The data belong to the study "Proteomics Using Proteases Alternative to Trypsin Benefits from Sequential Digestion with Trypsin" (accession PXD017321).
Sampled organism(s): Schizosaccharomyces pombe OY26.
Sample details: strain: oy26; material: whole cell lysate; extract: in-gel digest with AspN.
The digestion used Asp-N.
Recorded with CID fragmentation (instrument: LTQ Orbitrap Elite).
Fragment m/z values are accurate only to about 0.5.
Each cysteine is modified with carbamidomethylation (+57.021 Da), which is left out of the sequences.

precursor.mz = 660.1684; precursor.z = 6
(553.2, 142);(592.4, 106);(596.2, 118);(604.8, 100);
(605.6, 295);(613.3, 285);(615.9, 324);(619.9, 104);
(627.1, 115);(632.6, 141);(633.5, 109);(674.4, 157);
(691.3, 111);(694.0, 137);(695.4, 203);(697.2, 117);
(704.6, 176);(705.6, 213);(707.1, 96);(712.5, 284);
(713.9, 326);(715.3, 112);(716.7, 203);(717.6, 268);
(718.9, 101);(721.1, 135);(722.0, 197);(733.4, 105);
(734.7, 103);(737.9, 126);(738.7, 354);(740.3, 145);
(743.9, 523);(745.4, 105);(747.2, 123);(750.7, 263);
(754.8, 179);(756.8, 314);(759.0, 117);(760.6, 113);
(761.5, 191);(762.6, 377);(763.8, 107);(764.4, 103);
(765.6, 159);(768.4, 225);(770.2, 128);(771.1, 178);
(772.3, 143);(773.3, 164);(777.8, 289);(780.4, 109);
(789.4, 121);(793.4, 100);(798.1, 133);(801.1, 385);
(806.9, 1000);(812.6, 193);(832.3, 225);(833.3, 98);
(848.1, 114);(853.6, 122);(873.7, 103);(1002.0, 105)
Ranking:
* DKLEAKLAHAMMSIPATKSFEIGSGREGCKVAGSKHN (very likely, 90%)
Modifications: only the fixed ones | Molecular formula: C168H279N51O53S3 | Precursor error: -5.0 ppm | Share of listed intensity explained: 12% | Taxon: Schizosaccharomyces pombe | Neutral mass: 3954.967 Da
Peak labels:
m/z 613.3: y6
m/z 712.5: y7
m/z 713.9: b13++
m/z 743.9: y14++